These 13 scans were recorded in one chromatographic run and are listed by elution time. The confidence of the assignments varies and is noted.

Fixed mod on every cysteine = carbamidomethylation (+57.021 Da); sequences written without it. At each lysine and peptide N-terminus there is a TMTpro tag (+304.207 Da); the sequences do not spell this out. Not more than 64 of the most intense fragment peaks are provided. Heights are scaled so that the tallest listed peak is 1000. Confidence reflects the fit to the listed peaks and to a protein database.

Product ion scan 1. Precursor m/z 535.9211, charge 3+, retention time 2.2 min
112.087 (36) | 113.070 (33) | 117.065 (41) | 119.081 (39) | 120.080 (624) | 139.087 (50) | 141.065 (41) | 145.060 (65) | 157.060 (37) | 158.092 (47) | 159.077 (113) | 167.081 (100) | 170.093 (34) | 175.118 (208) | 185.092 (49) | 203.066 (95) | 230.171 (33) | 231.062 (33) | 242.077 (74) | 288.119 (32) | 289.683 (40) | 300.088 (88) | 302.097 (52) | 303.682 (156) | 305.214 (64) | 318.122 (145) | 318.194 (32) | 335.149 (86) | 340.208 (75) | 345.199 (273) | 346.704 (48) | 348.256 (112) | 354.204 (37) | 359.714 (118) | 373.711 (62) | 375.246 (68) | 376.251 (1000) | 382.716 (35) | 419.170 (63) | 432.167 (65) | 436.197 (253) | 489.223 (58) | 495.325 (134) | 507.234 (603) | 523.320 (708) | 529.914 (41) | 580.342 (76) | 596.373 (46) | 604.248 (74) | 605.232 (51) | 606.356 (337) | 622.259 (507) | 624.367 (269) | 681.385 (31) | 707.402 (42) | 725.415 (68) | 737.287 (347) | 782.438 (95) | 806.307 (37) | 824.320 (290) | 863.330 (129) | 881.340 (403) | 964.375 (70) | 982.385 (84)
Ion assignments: 175.118 y1 +R, 335.149 y2 +C, 436.197 y3 +T, 507.234 y4 +A, 622.259 y5 +D, 737.287 y6 +D, 824.320 y7 +S, 881.340 y8 +G, 982.385 y9 +T, 376.251 b1 +A, 523.320 b2 +F, 624.367 b3 +T, 725.415 b4 +T, 782.438 b5 +G, 158.092 y1-NH3, 318.122 y2-NH3, 419.170 y3-NH3, 489.223 y4-H2O, 604.248 y5-H2O, 605.232 y5-NH3, 806.307 y7-H2O, 863.330 y8-H2O, 432.167 y8-H2O++, 964.375 y9-H2O, 606.356 b3-H2O, 707.402 b4-H2O, 348.256 a1, 495.325 a2, 596.373 a3, 529.914 precursor-H2O+++, 117.065 internal-GS-CO, 141.065 internal-TG-H2O, 145.060 internal-GS, 159.077 internal-TG, 203.066 internal-SD, 231.062 internal-DD, 288.119 internal-DAT, 302.097 internal-DDA, 112.087 immonium R-NH3, 120.080 immonium F, 305.214 intact tag
First choice: AFTTGSDDATCR [0.99]
Source protein: Guanine nucleotide-binding protein G(I)/G(S)/G(T) subunit beta-2 (GNB2, P62879)
Observed mass: 1604.741 Da
Cleavage: one end was not made by the enzyme
Order taken from the database: none

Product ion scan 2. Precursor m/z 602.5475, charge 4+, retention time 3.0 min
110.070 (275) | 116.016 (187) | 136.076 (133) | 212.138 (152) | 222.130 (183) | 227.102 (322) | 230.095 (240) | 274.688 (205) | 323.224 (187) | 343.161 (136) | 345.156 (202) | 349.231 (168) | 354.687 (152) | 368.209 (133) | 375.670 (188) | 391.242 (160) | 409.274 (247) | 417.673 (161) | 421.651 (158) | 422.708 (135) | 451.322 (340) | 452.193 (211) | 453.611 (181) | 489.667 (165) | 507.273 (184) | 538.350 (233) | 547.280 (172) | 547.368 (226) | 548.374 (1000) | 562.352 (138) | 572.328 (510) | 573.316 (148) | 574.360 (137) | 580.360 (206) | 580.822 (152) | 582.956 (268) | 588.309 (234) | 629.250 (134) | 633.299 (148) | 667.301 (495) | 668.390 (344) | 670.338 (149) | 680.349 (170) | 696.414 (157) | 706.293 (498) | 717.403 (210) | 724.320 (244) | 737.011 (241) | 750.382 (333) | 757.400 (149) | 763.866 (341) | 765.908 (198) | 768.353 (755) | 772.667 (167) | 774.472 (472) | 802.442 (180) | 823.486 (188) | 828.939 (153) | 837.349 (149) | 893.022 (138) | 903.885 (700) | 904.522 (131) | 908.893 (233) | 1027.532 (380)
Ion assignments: 451.322 y1 +K, 548.374 y2 +P, 274.688 y2++, 774.472 y4 +PE, 667.301 b3 +SCD, 768.353 b4 +T, 452.193 internal-PPPC
First choice: SCDTPPPCPRCPEPK picked at isotope +1 [0.40]
Observed mass: 2406.161 Da (M+1 peak)

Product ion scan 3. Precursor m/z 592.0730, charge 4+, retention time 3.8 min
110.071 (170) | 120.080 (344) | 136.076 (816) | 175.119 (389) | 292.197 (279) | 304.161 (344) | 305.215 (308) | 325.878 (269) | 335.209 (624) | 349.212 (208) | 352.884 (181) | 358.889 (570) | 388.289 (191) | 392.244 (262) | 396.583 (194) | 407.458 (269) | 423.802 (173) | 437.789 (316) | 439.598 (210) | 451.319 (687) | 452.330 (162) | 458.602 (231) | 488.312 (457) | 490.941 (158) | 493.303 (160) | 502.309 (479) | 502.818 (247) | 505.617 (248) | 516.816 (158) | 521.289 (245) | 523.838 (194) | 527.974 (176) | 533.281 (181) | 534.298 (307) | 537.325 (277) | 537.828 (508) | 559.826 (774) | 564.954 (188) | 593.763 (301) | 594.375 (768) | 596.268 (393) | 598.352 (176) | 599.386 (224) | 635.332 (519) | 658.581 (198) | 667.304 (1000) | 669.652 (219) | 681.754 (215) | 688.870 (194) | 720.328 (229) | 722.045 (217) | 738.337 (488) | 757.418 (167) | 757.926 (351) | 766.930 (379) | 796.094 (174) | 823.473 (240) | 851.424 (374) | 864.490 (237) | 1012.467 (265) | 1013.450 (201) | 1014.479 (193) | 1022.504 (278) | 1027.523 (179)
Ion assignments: 175.119 y1 +R, 304.161 y2 +E, 596.268 y4 +YE, 667.304 y5 +A, 738.337 y6 +A, 851.424 y7 +I, 437.789 b2++ +KH, 292.197 b2+++, 502.309 b3++ +E, 335.209 b3+++, 537.828 b4++ +A, 358.889 b4+++, 594.375 b5++ +I, 396.583 b5+++, 439.598 b6+++ +E, 757.926 b8++ +T[Dehydrated]D, 505.617 b8+++, 720.328 y6-H2O, 493.303 b3-H2O++, 110.071 immonium H, 136.076 immonium Y, 305.215 intact tag
First choice: KHEAIET[Dehydrated]DIAAYEER [0.45]; else KHEAIETD[Dehydrated]IAAYEER [0.25]; else KHEAIE[Dehydrated]TDIAAYEER [0.20]
The site of the modification is ambiguous.
Source protein: Spectrin beta chain, non-erythrocytic 1 (SPTBN1, Q01082)
Observed mass: 2364.263 Da

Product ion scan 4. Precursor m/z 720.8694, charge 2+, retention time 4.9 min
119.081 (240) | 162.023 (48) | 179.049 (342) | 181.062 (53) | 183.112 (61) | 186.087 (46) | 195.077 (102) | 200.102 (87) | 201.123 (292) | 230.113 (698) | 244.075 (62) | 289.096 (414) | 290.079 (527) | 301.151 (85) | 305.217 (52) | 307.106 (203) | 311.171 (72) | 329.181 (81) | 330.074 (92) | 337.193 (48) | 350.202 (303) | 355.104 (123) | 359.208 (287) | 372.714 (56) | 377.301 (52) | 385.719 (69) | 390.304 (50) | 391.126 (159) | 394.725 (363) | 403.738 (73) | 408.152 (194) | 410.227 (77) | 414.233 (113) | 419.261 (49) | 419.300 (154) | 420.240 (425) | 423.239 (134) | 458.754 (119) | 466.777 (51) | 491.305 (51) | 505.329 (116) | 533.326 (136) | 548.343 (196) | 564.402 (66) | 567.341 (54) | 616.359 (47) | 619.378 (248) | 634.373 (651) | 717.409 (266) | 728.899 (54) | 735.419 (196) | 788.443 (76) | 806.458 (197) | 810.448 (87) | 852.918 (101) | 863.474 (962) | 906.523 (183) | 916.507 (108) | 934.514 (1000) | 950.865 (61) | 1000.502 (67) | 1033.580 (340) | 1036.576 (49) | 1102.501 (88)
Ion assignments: 179.049 y1 +C, 307.106 y2 +Q, 408.152 y3 +T, 420.240 b1 +D, 533.326 b2 +L, 634.373 b3 +T, 735.419 b4 +T, 806.458 b5 +A, 863.474 b6 +G, 934.514 b7 +A, 1033.580 b8 +V, 289.096 y2-H2O, 290.079 y2-NH3, 391.126 y3-NH3, 616.359 b3-H2O, 717.409 b4-H2O, 788.443 b5-H2O, 916.507 b7-H2O, 505.329 a2, 906.523 a7, 183.112 internal-VT-H2O, 200.102 internal-AGA, 201.123 internal-VT, 230.113 internal-TQ, 301.151 internal-TAGA, 311.171 internal-VTQ-H2O, 329.181 internal-VTQ
First choice: DLTTAGAVTQC [0.99]
Source protein: Large ribosomal subunit protein eL20 (RPL18A, Q02543)
Observed mass: 1439.724 Da
Cleavage: one end was not made by the enzyme
Order taken from the database: none

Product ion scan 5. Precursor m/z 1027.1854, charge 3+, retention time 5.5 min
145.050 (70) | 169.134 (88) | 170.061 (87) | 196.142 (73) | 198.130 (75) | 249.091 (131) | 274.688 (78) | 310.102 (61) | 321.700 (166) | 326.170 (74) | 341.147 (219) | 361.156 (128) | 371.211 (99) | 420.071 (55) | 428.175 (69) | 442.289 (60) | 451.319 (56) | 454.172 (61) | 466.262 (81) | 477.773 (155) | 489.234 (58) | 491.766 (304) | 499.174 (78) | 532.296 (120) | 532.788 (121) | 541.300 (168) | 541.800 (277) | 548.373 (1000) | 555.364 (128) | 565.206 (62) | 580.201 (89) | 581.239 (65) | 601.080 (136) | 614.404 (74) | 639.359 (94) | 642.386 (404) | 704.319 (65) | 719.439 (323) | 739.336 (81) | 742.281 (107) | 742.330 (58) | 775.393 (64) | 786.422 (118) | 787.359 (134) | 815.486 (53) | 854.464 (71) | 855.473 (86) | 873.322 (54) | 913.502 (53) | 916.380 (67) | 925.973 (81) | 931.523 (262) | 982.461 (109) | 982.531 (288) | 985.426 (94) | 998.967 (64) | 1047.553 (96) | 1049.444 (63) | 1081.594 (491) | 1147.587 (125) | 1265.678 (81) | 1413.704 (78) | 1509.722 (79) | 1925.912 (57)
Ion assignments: 451.319 y1 +K, 548.373 y2 +P, 274.688 y2++, 719.439 y4 +GN, 931.523 y6 +PD, 466.262 y6++, 1147.587 y8 +TD, 1509.722 y12, 555.364 b2 +HI, 642.386 b3 +S, 321.700 b3++, 854.464 b5 +PD, 982.531 b6 +Q, 491.766 b6++, 1081.594 b7 +V, 541.300 b7++, 639.359 b9++ +PV, 913.502 y6-H2O, 532.296 b7-H2O++, 532.788 b7-NH3++, 614.404 a3, 249.091 internal-TM[Oxidation], 326.170 internal-PVE, 341.147 internal-PDQ, 428.175 internal-SPDQ, 489.234 internal-PVEY, 541.800 b7++ iso1, 855.473 b5 iso1
First choice: HISPDQVPVEYGGTM[Oxidation]TDPDGNPK picked at isotope +1 [0.98]
Source protein: SEC14-like protein 2 (SEC14L2, O76054)
Observed mass: 3078.534 Da (M+1 peak)
Order taken from the database: H1-I2, P4-D5, P8-V9, E10-Y11, G12-M15, T16-D17, P18-D19, G20-N21

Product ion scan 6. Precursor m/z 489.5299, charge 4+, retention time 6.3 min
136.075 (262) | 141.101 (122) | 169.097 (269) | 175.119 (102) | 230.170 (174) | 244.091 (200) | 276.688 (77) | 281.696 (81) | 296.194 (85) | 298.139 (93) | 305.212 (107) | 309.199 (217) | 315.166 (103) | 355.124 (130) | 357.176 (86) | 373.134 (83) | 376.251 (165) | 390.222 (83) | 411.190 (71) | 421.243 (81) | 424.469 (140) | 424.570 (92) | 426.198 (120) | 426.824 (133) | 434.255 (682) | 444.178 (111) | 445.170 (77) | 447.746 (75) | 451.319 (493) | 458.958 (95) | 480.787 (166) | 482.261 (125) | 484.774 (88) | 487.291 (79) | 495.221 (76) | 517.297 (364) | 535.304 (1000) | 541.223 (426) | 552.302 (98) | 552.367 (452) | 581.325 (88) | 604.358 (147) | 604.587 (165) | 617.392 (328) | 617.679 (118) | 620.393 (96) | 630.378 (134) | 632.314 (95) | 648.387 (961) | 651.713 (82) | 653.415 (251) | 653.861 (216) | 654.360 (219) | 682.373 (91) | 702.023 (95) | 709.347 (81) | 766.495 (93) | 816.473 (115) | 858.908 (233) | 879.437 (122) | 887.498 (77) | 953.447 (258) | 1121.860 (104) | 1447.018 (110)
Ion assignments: 451.319 y1 +K, 552.367 y2 +T, 276.688 y2++, 653.415 y3 +T, 766.495 y4 +L, 653.861 y9++, 434.255 b1 +E, 535.304 b2 +T, 648.387 b3 +L, 816.473 b5 +PA, 517.297 b2-H2O, 630.378 b3-H2O, 620.393 a3, 484.774 precursor-H2O++++, 141.101 internal-PA-CO, 169.097 internal-PA, 244.091 internal-QD, 298.139 internal-PAE, 355.124 internal-EQD-H2O, 357.176 internal-QDL, 373.134 internal-EQD, 426.198 internal-PAEQ, 541.223 internal-PAEQD, 305.212 intact tag, 654.360 y9++ iso1
First choice: ETLPAEQDLTTK picked at isotope +1 [0.99]
Source protein: Proteasome subunit alpha type-1 (PSMA1, P25786)
Observed mass: 1954.090 Da (M+1 peak)
Order taken from the database: P4-A5, E6-D8

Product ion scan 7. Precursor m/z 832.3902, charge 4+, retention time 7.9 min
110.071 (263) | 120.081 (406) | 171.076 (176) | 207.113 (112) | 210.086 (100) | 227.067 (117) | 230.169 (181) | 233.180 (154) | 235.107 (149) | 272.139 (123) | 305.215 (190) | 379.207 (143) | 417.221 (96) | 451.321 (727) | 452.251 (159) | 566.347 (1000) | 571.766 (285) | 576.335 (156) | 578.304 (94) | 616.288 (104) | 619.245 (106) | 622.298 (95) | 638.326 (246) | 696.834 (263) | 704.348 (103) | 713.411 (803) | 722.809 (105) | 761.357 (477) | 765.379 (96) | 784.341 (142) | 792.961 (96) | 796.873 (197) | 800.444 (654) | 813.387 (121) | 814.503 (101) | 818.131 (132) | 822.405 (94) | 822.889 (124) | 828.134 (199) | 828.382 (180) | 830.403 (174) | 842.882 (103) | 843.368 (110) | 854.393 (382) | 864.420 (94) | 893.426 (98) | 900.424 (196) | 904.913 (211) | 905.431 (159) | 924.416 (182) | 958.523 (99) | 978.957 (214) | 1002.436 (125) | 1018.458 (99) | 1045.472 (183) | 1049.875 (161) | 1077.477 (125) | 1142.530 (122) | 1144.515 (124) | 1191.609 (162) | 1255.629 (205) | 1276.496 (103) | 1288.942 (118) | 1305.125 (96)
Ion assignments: 451.321 y1 +K, 566.347 y2 +D, 713.411 y3 +F, 800.444 y4 +S, 958.523 y6 +GT, 452.251 b1 +M[Oxidation], 638.326 b2 +W, 900.424 b4 +FD, 1142.530 b6 +NQ, 1255.629 b7 +I, 696.834 b8++ +H, 761.357 b9++ +E, 796.873 b10++ +A, 854.393 b11++ +D, 904.913 b12++ +T, 1077.477 b15++ +TED, 578.304 y8-H2O++, 1191.609 b7-CH4SO, 828.134 precursor-NH3++++, 207.113 internal-SF-CO, 235.107 internal-SF, 379.207 internal-QIH, 110.071 immonium H, 120.081 immonium F, 305.215 intact tag, 828.382 precursor-NH3++++ iso1
First choice: M[Oxidation]WFDNQIHEADTTEDQSGTSFDK [0.99]
Source protein: Sodium/potassium-transporting ATPase subunit alpha-3 (ATP1A3, P13637)
Observed mass: 3325.532 Da
Cleavage: one end was not made by the enzyme
Order taken from the database: F3-D4, N5-Q6, T13-D15, Q16-S17, G18-T19

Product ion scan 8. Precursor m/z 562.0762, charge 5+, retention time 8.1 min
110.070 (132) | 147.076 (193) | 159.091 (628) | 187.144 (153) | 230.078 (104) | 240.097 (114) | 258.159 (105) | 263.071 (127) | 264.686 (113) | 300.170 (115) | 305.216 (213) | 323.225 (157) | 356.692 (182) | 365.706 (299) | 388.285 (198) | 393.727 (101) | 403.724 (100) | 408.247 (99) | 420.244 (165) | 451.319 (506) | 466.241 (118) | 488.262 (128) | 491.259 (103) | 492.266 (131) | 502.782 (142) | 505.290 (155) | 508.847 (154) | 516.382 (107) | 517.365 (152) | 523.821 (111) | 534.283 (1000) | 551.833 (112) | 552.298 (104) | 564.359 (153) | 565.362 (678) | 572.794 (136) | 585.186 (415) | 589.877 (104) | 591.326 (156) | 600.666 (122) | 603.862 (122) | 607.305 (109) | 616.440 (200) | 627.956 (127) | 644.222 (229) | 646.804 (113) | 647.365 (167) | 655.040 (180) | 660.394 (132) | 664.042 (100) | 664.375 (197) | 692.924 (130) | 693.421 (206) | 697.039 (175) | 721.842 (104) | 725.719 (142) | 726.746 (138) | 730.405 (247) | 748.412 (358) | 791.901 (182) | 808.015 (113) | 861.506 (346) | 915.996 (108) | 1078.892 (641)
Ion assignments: 451.319 y1 +K, 565.362 y2 +N, 693.421 y3 +Q, 420.244 b1 +D, 534.283 b2 +N, 647.365 b3 +L, 748.412 b4 +T, 861.506 b5 +L, 730.405 b4-H2O, 230.078 internal-GDG, 159.091 immonium W, 305.216 intact tag
First choice: DNLTLWTSDM[Oxidation]QGDGEEQNK picked at isotope +1 [0.90]
Source protein: 14-3-3 protein epsilon (YWHAE, P62258)
Observed mass: 2805.345 Da (M+1 peak)
Order taken from the database: W6-E16

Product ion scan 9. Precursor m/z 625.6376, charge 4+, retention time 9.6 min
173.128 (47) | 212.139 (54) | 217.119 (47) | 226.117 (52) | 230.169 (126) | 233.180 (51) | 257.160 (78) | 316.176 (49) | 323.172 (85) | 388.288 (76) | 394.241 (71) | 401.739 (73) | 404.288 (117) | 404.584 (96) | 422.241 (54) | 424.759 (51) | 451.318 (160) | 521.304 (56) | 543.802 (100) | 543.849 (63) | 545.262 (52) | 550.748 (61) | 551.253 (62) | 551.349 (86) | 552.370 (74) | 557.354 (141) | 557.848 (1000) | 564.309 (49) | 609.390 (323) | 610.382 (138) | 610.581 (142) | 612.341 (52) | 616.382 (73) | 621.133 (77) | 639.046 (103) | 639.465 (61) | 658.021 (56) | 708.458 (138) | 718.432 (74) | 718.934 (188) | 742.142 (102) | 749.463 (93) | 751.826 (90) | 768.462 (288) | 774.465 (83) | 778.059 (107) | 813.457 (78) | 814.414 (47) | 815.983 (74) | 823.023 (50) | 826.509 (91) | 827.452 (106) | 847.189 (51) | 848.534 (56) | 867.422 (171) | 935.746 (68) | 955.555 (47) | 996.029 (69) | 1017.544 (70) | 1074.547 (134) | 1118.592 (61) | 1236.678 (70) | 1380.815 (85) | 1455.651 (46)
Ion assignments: 451.318 y1 +K, 552.370 y2 +T, 609.390 y3 +G, 708.458 y4 +V, 551.349 b2 +FV, 557.848 b4++ +MK, 718.934 b7++ +PPQ, 768.462 b8++ +V, 621.133 precursor-NH3++++, 323.172 internal-PPQ, 422.241 internal-PPQV, 521.304 internal-PPQVV
First choice: FVMKPPQVVRVGTK picked at isotope +1 [0.60]; else FVMKPPQ[Deamidated]VVRVGTK [0.30]
The extra dalton could be deamidation or an isotope peak.
Source protein: Eukaryotic translation initiation factor 2 subunit 2 (EIF2S2, P20042)
Observed mass: 2498.521 Da (M+1 peak)

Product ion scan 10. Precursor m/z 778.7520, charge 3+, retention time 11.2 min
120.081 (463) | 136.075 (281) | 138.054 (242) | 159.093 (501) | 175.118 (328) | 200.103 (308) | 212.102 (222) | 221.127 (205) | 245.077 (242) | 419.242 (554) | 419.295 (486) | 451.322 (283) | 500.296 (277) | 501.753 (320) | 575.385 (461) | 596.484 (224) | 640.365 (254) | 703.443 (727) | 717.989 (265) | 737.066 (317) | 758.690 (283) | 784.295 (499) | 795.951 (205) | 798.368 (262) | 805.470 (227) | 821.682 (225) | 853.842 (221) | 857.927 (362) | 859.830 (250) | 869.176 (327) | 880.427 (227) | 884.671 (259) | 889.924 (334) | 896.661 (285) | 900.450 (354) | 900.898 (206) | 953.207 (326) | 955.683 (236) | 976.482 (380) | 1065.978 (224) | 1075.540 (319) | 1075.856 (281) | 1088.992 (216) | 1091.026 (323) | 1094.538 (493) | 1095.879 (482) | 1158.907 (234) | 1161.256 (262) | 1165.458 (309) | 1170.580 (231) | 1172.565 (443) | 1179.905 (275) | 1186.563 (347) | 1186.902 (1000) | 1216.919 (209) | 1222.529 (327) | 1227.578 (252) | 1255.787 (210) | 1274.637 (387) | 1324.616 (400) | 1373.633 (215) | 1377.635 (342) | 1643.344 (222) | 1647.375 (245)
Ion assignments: 175.118 y1 +R, 419.242 y3 +IM, 976.482 y8, 1075.540 y9 +V, 1274.637 y11 +AQ, 880.427 y15++, 575.385 b2 +R[Deamidated]L, 703.443 b3 +Q, 1186.563 y10-NH3
First choice: R[Deamidated]LQQTQAQVDEVVDIMR [0.40]
Observed mass: 2333.234 Da

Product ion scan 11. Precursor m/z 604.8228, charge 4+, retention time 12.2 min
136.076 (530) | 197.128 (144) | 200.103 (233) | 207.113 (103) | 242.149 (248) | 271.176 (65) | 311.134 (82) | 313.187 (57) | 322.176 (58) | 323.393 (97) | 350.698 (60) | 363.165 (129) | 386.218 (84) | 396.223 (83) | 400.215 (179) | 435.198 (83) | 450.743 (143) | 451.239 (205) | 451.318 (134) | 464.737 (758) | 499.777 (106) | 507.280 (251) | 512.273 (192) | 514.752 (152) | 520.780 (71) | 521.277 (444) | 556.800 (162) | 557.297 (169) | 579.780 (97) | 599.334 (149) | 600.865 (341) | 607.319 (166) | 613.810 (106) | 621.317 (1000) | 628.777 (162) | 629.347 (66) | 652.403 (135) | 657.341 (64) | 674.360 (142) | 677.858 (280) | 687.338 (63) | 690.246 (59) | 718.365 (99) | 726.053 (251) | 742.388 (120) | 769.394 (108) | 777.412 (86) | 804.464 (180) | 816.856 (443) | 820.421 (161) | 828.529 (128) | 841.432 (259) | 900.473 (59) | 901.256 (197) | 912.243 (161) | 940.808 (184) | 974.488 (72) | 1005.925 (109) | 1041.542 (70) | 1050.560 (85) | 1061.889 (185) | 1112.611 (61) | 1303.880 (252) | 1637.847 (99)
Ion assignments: 271.176 b2++ +VH, 400.215 b4++ +EE, 464.737 b5++ +E, 1041.542 b6 +I, 521.277 b6++, 556.800 b7++ +A, 621.317 b8++ +E, 677.858 b9++ +L, 777.412 b11++ +QA, 841.432 b12++ +Q, 242.149 y2-H2O, 313.187 y3-H2O, 718.365 y6-NH3, 512.273 b6-H2O++, 363.165 internal-QYA, 136.076 immonium Y, 557.297 b7++ iso1
First choice: VHEEEIAELQAQIQYAQI [0.99]
Source protein: Neurofilament light polypeptide (NEFL, P07196)
Observed mass: 2415.262 Da
Cleavage: one end was not made by the enzyme
Order taken from the database: V1-H2, Q10-A11, I13-I18

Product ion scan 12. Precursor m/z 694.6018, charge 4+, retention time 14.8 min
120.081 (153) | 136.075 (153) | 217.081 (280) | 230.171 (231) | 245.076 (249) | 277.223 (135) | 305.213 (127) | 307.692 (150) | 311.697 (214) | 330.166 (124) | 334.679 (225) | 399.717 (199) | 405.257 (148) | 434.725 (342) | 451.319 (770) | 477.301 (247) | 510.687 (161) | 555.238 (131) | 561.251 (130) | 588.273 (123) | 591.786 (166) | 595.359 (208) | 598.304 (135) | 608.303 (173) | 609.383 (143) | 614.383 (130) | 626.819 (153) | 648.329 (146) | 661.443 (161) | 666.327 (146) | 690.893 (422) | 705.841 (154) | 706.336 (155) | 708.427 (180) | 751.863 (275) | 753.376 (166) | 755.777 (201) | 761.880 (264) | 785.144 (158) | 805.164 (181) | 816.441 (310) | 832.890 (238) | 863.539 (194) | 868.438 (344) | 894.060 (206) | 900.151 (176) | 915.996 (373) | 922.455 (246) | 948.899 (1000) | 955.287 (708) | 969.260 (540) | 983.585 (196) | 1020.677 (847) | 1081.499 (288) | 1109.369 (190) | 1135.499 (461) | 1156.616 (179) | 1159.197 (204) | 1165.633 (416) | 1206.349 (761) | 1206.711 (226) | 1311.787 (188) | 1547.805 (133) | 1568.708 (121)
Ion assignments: 451.319 y1 +K, 614.383 y2 +Y, 307.692 y2++, 816.441 y4 +DS, 1081.499 y6 +NE[Cation:Na], 648.329 y8++ +TL, 705.841 y9++ +D, 477.301 b2 +TA, 868.438 b5 +FDE, 399.717 y4-H2O++, 753.376 y10-H2O++, 120.081 immonium F, 136.075 immonium Y, 305.213 intact tag
First choice: TAFDEAIAELDTLNEDSYK with a sodium ion in place of a proton (+21.982 Da); the site is not settled [0.40]
Observed mass: 2774.378 Da

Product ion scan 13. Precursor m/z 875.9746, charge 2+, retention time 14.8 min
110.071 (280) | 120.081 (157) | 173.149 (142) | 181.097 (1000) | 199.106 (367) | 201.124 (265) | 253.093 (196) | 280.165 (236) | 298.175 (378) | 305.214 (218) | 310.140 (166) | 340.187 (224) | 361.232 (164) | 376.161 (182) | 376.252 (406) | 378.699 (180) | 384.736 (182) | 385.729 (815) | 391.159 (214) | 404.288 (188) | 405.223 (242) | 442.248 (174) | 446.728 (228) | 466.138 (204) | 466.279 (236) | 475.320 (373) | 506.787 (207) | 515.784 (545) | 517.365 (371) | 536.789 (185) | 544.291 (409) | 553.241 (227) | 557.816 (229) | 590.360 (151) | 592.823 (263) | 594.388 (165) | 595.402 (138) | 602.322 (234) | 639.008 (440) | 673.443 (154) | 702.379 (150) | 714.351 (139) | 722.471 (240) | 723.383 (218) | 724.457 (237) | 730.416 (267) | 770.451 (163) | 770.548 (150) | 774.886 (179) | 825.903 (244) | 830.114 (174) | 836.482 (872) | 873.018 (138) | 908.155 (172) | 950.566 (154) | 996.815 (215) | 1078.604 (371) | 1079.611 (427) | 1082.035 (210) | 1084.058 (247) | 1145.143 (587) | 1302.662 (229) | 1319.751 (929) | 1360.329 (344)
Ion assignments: 376.252 b1 +A, 475.320 b2 +V, 836.482 b5 +FVD, 1078.604 b7 +LE, 594.388 a3, 120.081 immonium F, 305.214 intact tag, 1079.611 b7 iso1
First choice: AVFVDLEPTVIDE [0.35]
Observed mass: 1749.935 Da

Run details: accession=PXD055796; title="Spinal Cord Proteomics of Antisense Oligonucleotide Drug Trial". organism=Homo sapiens. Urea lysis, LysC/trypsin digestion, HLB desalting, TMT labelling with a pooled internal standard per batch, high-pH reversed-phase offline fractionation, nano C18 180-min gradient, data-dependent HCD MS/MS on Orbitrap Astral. Sample conditions: run type: fraction series; material: spinal cord tissue; extract: high-pH reversed-phase peptide fraction; fraction: 58. Digestion protease: trypsin. Fragment spectra were generated by HCD and measured on Orbitrap Astral.